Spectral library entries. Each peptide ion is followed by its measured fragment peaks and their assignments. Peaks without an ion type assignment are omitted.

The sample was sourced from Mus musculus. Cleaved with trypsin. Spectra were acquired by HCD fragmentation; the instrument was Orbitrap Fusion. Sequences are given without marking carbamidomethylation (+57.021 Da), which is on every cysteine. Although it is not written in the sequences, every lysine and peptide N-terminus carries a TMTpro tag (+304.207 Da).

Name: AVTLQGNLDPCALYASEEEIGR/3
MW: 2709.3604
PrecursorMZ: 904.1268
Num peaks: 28
175.119 213 y1
232.141 185 y2
258.091 381 internal-PC
329.129 483 internal-PCA
345.228 230 y3
376.253 321 b1
442.212 190 internal-PCAL
474.269 161 y4
475.322 448 b2
558.359 340 b3-H2O
576.370 724 b3
603.312 222 y5
671.445 185 b4-H2O
689.454 520 b4
732.354 159 y6
817.514 408 b5
819.388 423 y7
890.423 600 y8
988.573 259 b7
1053.487 745 y9
1101.661 149 b8
1166.570 526 y10
1199.673 151 b9-NH3
1216.690 578 b9
1237.610 275 y11
1397.635 133 y12
1494.692 999 y13
1609.715 144 y14
Assignment confidence: 99%